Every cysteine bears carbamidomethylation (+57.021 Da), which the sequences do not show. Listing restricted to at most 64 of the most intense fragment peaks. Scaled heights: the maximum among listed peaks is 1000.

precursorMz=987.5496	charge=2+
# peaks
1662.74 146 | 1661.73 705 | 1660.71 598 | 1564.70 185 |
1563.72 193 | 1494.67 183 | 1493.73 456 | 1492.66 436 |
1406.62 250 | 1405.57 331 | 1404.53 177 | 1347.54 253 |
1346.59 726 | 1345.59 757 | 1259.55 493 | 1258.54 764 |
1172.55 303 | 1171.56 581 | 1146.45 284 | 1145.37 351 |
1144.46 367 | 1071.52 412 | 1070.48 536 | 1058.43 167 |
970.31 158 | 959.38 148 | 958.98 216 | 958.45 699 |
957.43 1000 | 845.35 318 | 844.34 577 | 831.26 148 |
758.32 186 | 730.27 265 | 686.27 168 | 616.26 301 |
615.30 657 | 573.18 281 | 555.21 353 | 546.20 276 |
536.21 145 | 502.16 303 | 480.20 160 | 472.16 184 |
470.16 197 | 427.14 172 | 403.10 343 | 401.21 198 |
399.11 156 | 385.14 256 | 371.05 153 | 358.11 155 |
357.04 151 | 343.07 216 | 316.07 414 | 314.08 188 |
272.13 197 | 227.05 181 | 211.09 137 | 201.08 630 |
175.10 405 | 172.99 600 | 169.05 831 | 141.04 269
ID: SIIPAFSSTILNDIVVER (firm, 99%)
PTMs: none; Calculated monoisotopic mass: 1973.0833 Da; Intensity explained: 63%; Bond coverage: 15 of 17; Protein match: Uncharacterized protein (Tery_4623, Q10VX9); Location: 64-81; Protein's organism: Trichodesmium erythraeum; Observed mass: 1973.085 Da; Order not shown by the fragments: S1-I2, V16-E17
Identified fragments: {"a2": 172.99, "y1": 175.10, "b2": 201.08, "b3": 314.08, "y3-18": 385.14, "y3": 403.10, "y4": 502.16, "y9^2": 536.21, "y5": 615.30, "y5 iso1": 616.26, "y6": 730.27, "y7": 844.34, "y7 iso1": 845.35, "y8": 957.43, "y8 iso1": 958.45, "y9": 1070.48, "y9 iso1": 1071.52, "y10": 1171.56, "y10 iso1": 1172.55, "y11": 1258.54, "y11 iso1": 1259.55, "y12": 1345.59, "y12 iso1": 1346.59, "y13": 1492.66, "y13 iso1": 1493.73, "y14": 1563.72, "y14 iso1": 1564.70, "y15": 1660.71, "y15 iso1": 1661.73}

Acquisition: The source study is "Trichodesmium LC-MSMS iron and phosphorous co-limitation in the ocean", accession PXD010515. The sample material stems from Trichodesmium erythraeum IMS101. Conditions of this sample: strain: IMS101. Digestion protease: trypsin. Spectrometer: Orbitrap Fusion. The fragment scans are low resolution (about ±0.5 m/z).